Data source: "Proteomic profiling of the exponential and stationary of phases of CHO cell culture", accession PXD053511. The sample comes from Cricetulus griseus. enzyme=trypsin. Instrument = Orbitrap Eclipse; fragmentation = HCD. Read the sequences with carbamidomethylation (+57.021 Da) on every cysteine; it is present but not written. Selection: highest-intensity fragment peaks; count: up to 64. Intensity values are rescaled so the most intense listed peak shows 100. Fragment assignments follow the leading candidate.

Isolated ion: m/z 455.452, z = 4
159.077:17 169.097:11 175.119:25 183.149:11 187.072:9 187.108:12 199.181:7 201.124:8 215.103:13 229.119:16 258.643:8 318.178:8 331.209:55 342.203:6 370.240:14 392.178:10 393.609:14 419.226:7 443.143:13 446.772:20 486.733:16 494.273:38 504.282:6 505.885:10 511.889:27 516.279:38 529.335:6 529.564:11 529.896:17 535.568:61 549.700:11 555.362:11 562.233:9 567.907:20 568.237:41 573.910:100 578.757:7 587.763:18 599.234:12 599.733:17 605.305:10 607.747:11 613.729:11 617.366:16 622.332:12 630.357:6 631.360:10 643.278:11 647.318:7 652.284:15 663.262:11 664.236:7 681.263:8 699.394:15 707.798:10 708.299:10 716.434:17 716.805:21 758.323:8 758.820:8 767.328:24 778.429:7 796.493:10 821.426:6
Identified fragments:
175.119,y1
187.108,a2
215.103,b2
331.209,y3
494.273,y4
578.757,y10-H2O++
587.763,y10++
605.305,y5-NH3
622.332,y5
643.278,y11-H2O++
652.284,y11++
707.798,y12-H2O++
708.299,y12-H2O++ iso1
716.805,y12++
758.323,y13-H2O++
758.820,y13-NH3++
767.328,y13++
821.426,y7
Ranking:
#1 VDATEESDLAQQYGVR with a calcium ion in place of two protons (+37.947 Da) (unlocalised) (prob. 90%)
Observed mass: 1817.779 Da